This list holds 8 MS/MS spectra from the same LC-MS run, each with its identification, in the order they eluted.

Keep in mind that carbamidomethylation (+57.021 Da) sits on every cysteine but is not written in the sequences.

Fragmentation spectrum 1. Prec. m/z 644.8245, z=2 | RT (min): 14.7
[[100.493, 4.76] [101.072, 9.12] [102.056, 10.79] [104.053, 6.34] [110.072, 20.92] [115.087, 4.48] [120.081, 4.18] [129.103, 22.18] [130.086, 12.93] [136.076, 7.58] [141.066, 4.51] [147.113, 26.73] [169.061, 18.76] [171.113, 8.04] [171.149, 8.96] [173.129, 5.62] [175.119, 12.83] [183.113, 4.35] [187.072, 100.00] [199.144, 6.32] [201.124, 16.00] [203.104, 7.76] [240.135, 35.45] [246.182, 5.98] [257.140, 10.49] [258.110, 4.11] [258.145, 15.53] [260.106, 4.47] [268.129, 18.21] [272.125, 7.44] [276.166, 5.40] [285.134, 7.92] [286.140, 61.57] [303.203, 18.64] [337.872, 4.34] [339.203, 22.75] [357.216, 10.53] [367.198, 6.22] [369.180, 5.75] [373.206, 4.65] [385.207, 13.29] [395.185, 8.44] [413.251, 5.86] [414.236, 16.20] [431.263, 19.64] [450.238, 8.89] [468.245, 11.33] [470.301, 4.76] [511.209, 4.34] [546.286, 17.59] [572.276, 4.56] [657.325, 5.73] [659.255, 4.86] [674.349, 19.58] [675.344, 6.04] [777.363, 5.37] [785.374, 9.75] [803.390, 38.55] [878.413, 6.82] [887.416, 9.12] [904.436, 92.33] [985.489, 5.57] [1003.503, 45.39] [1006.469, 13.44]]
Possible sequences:
- EGVVTEQDQGVK (high, 99%)
Ion assignments: y1 +K at 147.11, y2 +V at 246.18, y3 +G at 303.20, y4 +Q at 431.26, y5 +D at 546.29, y6 +Q at 674.35, y7 +E at 803.39, y8 +T at 904.44, y9 +V at 1003.50, b2 +EG at 187.07, b3 +V at 286.14, b4 +V at 385.21, y1-H2O at 129.10, y1-NH3 at 130.09, y4-H2O at 413.25, y4-NH3 at 414.24, y6-NH3 at 657.33, y7-H2O at 785.37, y8-NH3 at 887.42, y9-H2O at 985.49, b2-H2O at 169.06, b3-H2O at 268.13, b4-H2O at 367.20, b5-H2O at 468.25, a1 at 102.06, a3 at 258.15, a4 at 357.22, internal-VV-CO at 171.15, internal-VT-CO at 173.13, internal-VT-H2O at 183.11, internal-VV at 199.14, internal-VT at 201.12, internal-EQ at 258.11, Q immonium at 101.07

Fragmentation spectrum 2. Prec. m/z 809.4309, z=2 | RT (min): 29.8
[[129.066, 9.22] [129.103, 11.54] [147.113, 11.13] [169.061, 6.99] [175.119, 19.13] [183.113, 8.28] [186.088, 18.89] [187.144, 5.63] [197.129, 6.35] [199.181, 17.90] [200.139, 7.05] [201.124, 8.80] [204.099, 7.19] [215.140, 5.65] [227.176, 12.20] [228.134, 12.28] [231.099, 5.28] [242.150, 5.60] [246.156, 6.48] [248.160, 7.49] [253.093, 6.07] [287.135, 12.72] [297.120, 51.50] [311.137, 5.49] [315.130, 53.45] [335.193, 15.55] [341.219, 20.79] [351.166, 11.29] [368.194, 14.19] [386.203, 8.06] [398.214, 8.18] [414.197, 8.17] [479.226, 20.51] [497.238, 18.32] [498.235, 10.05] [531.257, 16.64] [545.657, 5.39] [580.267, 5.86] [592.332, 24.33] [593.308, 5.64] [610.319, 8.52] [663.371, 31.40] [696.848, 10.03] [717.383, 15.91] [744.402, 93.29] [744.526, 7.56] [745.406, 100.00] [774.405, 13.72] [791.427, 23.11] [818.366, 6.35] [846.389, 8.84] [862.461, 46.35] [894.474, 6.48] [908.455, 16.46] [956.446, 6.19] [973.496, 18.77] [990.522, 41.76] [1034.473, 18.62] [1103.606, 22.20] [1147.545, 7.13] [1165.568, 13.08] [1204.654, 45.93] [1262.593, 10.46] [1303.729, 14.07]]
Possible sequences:
- EGQVTIQAQAGSLSTK (high, 99%)
Ion assignments: y1 +K at 147.11, y2 +T at 248.16, y3 +S at 335.19, y6 +GSL at 592.33, y7 +A at 663.37, y8 +Q at 791.43, y9 +A at 862.46, y10 +Q at 990.52, y11 +I at 1103.61, y12 +T at 1204.65, y13 +V at 1303.73, b3 +EGQ at 315.13, b4 +V at 414.20, y1-H2O at 129.10, y8-NH3 at 774.41, y10-NH3 at 973.50, b2-H2O at 169.06, b3-H2O at 297.12, b5-H2O at 497.24, b6-H2O at 610.32, a3 at 287.14, a4 at 386.20, internal-AG at 129.07, internal-VT-H2O at 183.11, internal-GQ at 186.09, internal-TI-CO at 187.14, internal-TI-H2O at 197.13, internal-QV-CO at 200.14, internal-VT at 201.12, internal-TI at 215.14, internal-QV at 228.13, internal-IQ at 242.15

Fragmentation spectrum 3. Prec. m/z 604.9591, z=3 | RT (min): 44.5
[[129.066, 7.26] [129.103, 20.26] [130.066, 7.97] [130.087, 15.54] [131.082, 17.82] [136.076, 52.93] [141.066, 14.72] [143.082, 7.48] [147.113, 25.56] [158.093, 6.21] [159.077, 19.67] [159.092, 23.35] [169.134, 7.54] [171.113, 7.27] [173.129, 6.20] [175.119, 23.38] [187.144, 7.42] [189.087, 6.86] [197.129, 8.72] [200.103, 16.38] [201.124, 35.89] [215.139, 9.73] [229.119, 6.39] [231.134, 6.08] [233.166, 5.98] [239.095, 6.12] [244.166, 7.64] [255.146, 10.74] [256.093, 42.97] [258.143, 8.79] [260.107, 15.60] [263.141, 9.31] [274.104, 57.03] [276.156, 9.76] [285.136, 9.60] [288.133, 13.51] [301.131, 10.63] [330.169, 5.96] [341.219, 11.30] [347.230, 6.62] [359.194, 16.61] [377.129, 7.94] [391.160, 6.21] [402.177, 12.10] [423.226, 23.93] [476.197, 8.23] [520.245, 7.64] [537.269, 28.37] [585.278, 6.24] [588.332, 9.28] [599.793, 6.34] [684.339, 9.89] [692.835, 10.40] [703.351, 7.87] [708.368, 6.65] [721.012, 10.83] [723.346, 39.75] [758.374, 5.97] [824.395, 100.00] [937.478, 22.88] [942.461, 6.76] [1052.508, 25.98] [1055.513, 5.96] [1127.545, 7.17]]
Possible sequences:
- AAGMVWAANTHDGAWVR (fairly high, 90%)
Ion assignments: y1 +R at 175.12, y5 at 588.33, y6 +D at 703.35, y9 +NTH at 1055.51, b2 +AA at 143.08, b3 +G at 200.10, b8 at 758.37, y1-NH3 at 158.09, W immonium at 159.09
Probably mixed in: ASDITWNFEK, 2+, precursor 605.79. Ions: y1 at 147.11, b2 at 159.08, b3 at 274.10, y2 at 276.16, y3 at 423.23, y4 at 537.27, y5 at 723.35, y6 at 824.40, y7 at 937.48, y8 at 1052.51

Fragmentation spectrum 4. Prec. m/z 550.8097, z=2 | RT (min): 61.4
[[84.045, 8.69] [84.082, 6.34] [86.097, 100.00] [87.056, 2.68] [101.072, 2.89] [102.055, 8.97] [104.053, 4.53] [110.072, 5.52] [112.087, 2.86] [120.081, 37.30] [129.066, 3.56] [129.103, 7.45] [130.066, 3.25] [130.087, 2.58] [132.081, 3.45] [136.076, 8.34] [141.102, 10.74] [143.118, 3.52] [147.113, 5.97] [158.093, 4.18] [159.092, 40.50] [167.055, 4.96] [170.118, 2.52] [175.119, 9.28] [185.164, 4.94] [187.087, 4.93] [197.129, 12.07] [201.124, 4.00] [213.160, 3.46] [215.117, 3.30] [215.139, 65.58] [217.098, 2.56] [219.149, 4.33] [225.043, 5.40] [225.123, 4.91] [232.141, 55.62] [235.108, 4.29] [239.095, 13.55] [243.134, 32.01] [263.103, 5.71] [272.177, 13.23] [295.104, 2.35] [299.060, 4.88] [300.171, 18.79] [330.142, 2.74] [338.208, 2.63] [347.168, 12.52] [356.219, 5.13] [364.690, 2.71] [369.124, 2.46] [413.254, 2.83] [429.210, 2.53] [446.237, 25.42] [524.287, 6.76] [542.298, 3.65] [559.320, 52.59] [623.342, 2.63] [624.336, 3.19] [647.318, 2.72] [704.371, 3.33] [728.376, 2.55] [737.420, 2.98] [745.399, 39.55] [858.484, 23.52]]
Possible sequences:
- EILWLVDGR (high, 99%)
Ion assignments: y1 +R at 175.12, y2 +G at 232.14, y3 +D at 347.17, y4 +V at 446.24, y5 +L at 559.32, y6 +W at 745.40, y7 +L at 858.48, b2 +EI at 243.13, b3 +L at 356.22, b4 +W at 542.30, y1-NH3 at 158.09, y2-NH3 at 215.12, y3-NH3 at 330.14, y4-NH3 at 429.21, y6-NH3 at 728.38, y6-NH3^2 at 364.69, b2-H2O at 225.12, b3-H2O at 338.21, b4-H2O at 524.29, a1 at 102.06, a2 at 215.14, internal-LV-CO at 185.16, internal-LV at 213.16, internal-LW-CO at 272.18, internal-LW at 300.17, internal-ILW at 413.25, E-H2O immonium at 84.05, L/I immonium at 86.10, R-NH3 immonium at 112.09, W immonium at 159.09

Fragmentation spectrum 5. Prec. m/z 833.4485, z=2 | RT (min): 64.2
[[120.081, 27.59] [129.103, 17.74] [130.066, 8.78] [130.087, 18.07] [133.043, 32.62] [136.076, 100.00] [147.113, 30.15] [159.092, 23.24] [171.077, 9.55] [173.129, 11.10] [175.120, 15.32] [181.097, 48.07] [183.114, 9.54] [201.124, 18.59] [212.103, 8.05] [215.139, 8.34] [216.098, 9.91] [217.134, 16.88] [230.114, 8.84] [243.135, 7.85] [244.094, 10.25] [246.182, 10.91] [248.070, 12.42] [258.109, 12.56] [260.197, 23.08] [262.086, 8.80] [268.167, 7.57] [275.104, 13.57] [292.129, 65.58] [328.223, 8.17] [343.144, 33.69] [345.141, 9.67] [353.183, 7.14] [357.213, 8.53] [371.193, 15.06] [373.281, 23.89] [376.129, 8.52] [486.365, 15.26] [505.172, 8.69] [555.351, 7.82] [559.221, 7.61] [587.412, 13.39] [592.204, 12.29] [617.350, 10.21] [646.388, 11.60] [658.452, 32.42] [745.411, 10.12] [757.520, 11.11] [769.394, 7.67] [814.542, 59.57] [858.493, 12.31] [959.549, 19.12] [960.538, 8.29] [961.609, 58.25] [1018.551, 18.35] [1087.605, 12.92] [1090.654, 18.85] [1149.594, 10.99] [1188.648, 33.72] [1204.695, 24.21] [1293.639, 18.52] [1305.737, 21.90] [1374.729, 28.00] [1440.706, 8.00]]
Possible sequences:
- ISCTNEFGVATLLIK (high, 99%)
Ion assignments: y1 +K at 147.11, y2 +I at 260.20, y3 +L at 373.28, y4 +L at 486.37, y5 +T at 587.41, y6 +A at 658.45, y7 +V at 757.52, y8 +G at 814.54, y9 +F at 961.61, y10 +E at 1090.65, y11 +N at 1204.70, y12 +T at 1305.74, b2 +IS at 201.12, y1-H2O at 129.10, y1-NH3 at 130.09, b2-H2O at 183.11, b3-H2O at 343.14, b5-NH3 at 559.22, a2 at 173.13, internal-TLL at 328.22, internal-TNE at 345.14, internal-CTN at 376.13, internal-CTNE at 505.17, F immonium at 120.08, C(cam) immonium at 133.04

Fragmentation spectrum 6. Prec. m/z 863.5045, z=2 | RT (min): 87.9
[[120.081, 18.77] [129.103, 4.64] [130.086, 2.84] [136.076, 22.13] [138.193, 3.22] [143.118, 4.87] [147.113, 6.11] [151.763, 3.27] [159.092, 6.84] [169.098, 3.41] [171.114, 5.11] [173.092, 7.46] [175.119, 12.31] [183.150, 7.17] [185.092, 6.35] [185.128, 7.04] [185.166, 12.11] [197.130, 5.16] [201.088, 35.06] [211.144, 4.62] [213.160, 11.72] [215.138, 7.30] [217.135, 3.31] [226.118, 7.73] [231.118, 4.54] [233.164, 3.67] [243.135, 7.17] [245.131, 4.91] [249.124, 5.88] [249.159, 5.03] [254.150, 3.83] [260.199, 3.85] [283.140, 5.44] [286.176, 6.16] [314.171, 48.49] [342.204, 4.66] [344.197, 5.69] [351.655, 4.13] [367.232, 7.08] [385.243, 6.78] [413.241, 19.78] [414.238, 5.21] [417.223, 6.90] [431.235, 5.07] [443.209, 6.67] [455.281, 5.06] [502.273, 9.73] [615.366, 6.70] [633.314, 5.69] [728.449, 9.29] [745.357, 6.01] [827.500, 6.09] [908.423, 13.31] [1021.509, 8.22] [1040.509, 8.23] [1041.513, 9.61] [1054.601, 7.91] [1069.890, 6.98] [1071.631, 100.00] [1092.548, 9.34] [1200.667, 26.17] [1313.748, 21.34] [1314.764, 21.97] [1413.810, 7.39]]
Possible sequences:
- AELVLEPFVLLAAANR (high, 99%)
Ion assignments: y1 +R at 175.12, y4 +AAN at 431.24, y5 +A at 502.27, y6 +L at 615.37, y7 +L at 728.45, y8 +V at 827.50, y10 +PF at 1071.63, y11 +E at 1200.67, y12 +L at 1313.75, b2 +AE at 201.09, b3 +L at 314.17, b4 +V at 413.24, y10-NH3 at 1054.60, a2 at 173.09, a3 at 286.18, a4 at 385.24, internal-LA at 185.13, internal-LV-CO at 185.17, internal-LV at 213.16, internal-EL-CO at 215.14, internal-PF-CO at 217.14, internal-EL at 243.14, internal-PF at 245.13, internal-ELV at 342.20, internal-PFV at 344.20, F immonium at 120.08

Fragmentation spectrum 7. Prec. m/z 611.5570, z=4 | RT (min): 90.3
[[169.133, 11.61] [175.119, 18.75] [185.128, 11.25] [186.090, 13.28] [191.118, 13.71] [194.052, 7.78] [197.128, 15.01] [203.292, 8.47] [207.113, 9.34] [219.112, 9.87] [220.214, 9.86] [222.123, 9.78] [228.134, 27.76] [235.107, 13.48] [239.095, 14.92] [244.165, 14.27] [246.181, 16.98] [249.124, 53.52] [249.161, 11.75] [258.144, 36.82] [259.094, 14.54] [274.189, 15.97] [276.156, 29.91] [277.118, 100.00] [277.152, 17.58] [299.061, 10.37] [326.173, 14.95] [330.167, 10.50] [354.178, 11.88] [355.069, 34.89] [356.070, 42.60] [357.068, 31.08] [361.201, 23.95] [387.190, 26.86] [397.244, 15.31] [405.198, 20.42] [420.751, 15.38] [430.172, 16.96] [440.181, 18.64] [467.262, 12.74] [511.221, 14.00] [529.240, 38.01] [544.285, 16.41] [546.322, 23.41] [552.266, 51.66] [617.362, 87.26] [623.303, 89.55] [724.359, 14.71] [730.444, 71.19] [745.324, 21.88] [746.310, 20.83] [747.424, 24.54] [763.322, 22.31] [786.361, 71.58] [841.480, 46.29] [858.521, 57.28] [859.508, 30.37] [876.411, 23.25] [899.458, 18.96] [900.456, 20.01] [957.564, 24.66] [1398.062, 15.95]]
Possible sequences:
- FEYPSQLHALWTALYAFEEK (fairly high, 90%)
Ion assignments: y2 +EK at 276.16, y3 +E at 405.20, y4 +F at 552.27, y5 +A at 623.30, y6 +Y at 786.36, y7 +L at 899.46, b2 +FE at 277.12, b3 +Y at 440.18, y2-H2O at 258.14, y3-H2O at 387.19, a2 at 249.12, internal-YAFE at 511.22, y7 13C at 900.46
Probably mixed in: EGFNVDTIVQLANSVVK, 3+, precursor 611.66. Ions: y2 at 246.18, y5 at 546.32, y6 at 617.36, y7 at 730.44, b7 at 763.32, b8 at 876.41

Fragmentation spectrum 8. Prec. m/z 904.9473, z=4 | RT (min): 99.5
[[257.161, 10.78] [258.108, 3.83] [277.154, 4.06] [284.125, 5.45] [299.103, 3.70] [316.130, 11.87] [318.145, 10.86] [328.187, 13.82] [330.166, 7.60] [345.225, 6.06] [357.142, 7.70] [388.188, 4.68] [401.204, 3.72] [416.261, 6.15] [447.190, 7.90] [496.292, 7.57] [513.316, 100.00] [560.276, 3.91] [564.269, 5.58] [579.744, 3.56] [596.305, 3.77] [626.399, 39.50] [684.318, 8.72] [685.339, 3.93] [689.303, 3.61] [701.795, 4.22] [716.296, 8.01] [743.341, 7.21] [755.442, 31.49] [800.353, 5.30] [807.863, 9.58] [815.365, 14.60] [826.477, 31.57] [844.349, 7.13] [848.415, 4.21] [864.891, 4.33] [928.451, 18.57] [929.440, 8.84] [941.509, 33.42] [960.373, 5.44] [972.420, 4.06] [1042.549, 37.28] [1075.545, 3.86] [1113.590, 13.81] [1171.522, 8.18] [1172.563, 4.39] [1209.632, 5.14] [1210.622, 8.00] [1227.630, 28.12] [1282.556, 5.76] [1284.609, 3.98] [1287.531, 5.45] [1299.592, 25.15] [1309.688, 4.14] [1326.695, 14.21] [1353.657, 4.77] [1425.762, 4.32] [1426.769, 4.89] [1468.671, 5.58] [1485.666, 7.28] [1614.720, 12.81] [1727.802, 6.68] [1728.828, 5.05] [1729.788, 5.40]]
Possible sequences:
- LVDPSGDMLNEQWEIYATEVVNATDAELPAAVR (high, 99%)
Ion assignments: y3 +AVR at 345.23, y4 +A at 416.26, y5 +P at 513.32, y5^2 at 257.16, y6 +L at 626.40, y7 +E at 755.44, y8 +A at 826.48, y9 +D at 941.51, y10 +T at 1042.55, y11 +A at 1113.59, y12 +N at 1227.63, y13 +V at 1326.70, y14 +V at 1425.76, b3 +LVD at 328.19, b7 at 684.32, b8 +M at 815.37, b9 +L at 928.45, b11 +NE at 1171.52, b12 +Q at 1299.59, b13 +W at 1485.67, b14 +E at 1614.72, b15 +I at 1727.80, y5-NH3 at 496.29, y12-H2O at 1209.63, y12-NH3 at 1210.62, y13-NH3 at 1309.69, b12-NH3 at 1282.56, internal-EQ at 258.11, internal-IY at 277.15, internal-WE at 316.13, internal-TEV at 330.17, internal-DPSG at 357.14, internal-ATEV at 401.20, y14 13C at 1426.77

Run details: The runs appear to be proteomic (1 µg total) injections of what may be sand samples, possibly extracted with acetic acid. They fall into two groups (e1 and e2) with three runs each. Protein cleavage by trypsin. Fragmentation used: HCD.